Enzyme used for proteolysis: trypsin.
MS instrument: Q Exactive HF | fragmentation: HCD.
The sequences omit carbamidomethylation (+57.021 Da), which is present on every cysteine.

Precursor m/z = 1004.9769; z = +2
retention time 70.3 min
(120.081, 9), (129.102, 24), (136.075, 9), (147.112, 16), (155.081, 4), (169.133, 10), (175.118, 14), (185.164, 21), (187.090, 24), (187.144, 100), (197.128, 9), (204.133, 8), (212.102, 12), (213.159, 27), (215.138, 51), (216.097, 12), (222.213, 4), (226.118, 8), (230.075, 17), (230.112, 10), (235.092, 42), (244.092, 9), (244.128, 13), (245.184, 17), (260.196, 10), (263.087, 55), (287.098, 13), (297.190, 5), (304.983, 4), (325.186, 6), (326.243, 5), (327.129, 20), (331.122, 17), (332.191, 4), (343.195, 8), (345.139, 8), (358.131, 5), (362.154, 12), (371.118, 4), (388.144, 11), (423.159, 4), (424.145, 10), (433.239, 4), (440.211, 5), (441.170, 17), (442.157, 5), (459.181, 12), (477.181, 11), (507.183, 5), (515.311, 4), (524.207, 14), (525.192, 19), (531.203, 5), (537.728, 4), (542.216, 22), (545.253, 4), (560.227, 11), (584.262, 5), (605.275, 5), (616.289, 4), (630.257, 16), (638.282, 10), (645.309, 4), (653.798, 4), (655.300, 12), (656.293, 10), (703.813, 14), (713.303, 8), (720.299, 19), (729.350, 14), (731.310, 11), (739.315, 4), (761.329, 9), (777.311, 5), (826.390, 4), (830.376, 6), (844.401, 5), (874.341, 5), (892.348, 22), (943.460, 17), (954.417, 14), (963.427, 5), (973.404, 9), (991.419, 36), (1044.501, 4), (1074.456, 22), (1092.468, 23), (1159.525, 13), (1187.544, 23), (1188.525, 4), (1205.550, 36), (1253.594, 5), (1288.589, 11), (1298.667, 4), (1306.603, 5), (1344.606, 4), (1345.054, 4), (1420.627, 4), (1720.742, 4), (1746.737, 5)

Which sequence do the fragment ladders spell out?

The precursor, m/z 1004.9769 with charge state 2+, has neutral mass 2007.939 Da.

b ladder as read from the N-terminus, with a proton (1.007) as the base:
b2 263.087: +262.080 = a gap (could be D + F, or D + M(+15.99), or M + M, in either order)
b3 362.154: +99.067 = V
b4 477.181: +115.027 = D
b5 605.275: +128.094 = K
b6 720.299: +115.024 = D
b7 777.311: +57.012 = G
b8 892.348: +115.037 = D
b9 991.419: +99.071 = V
b10 1092.468: +101.049 = T
b11 1205.550: +113.082 = L/I
b12 1306.603: +101.053 = T
b13 1420.627: +114.024 = N
MH+ less water exceeds the last b ion by 570.31, corresponding to an unread stretch

So far the sequence reads <gap 262.080>VDKDGDVTLTN<gap 570.31>, with masses in place of the unread parts. Leu and Ile weigh the same, so both are written L.

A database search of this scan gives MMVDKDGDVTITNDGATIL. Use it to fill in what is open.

- MM: calculated 262.081, observed 262.080
- DGATIL: calculated 570.301, observed 570.31
Calculated mass 2007.949 Da; observed 2007.939 Da.

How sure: very high, 99%
Peak annotations: 263.087: b2 | 235.092: a2 | 991.419: b9 | 1205.550: b11 | 1187.544: b11-H2O | 1092.468: b10 | 1074.456: b10-H2O | 892.348: b8 | 720.299: b6 | 331.122: TND internal | 245.184: y2 | 287.098: NDG internal | 362.154: b3 | 212.102: GAT-H2O internal | 1288.589: b12-H2O | 477.181: b4 | 388.144: TNDG internal | 230.112: GAT internal | 244.092: DGA internal | 973.404: b9-H2O | 343.195: VDK internal | 345.139: DGAT internal | 1306.603: b12 | 358.131: NDGA internal | 1746.737: b17-H2O | 963.427: a9 | 777.311: b7 | 874.341: b8-H2O | 605.275: b5 | 1420.627: b13 | 537.728: b10-H2O^2+ | 653.798: b12^2+ | 1188.525: b11-NH3